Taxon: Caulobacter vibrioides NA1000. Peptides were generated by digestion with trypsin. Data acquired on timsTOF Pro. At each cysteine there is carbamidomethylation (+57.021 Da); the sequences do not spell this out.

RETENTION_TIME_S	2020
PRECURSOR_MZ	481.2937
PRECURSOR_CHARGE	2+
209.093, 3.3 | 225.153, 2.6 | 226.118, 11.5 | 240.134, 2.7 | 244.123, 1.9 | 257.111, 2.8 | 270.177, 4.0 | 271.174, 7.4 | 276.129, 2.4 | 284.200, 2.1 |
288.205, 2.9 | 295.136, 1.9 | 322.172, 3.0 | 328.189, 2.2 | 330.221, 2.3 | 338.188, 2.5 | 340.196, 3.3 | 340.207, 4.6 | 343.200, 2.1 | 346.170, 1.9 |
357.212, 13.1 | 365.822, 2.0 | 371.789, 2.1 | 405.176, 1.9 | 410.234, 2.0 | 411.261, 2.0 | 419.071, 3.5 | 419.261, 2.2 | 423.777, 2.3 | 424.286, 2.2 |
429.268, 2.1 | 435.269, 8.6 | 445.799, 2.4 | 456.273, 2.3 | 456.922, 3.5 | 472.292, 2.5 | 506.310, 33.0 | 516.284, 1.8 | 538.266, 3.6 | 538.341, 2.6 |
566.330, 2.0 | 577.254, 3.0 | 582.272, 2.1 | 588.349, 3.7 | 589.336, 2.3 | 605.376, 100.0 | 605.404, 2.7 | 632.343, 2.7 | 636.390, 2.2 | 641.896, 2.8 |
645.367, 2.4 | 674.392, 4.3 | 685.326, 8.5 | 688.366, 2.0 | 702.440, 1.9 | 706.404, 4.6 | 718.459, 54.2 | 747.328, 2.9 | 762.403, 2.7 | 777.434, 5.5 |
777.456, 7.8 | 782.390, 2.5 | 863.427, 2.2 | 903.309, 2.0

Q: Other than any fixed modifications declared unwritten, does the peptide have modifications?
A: No modifications to list.

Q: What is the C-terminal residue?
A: R, that is, arginine.

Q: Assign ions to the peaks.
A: b2-18 at 226.118, y2-17 at 271.174, y2 at 288.205, b3 at 357.212, y7^2+ at 423.777, y3 at 435.269, b4 at 456.273, precursor-18^2+ at 472.292, y4 at 506.310, y5-17 at 588.349, y5 at 605.376, b6 at 674.392, y6 at 718.459

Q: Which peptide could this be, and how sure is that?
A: DKIVAFLR
P(correct): 0.99